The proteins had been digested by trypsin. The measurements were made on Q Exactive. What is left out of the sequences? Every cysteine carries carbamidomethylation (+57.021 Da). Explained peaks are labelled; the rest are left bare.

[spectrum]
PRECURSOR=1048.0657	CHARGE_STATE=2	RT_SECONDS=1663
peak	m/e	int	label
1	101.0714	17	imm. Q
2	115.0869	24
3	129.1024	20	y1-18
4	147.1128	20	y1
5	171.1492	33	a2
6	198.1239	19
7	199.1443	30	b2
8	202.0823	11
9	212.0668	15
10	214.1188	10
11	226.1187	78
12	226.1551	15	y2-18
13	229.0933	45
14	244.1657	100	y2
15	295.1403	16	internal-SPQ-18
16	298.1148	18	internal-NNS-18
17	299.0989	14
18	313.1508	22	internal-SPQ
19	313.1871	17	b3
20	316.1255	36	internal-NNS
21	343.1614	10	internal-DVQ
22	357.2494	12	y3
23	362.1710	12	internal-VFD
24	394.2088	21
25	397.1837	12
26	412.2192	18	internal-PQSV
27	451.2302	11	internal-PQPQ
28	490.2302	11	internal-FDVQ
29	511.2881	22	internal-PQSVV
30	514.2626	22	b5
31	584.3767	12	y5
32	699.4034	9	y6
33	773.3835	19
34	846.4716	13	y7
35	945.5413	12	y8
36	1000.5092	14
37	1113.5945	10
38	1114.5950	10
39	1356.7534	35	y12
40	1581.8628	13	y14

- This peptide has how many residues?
  19 residues.

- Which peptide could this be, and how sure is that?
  {"VVNNSPQPQSVVFDVQIPK": "99%"}

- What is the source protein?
  Inter-alpha-trypsin inhibitor heavy chain 2 (ITIH2, F7DAF6), residues 94 to 112.

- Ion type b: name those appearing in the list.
  b2, b3 and b5.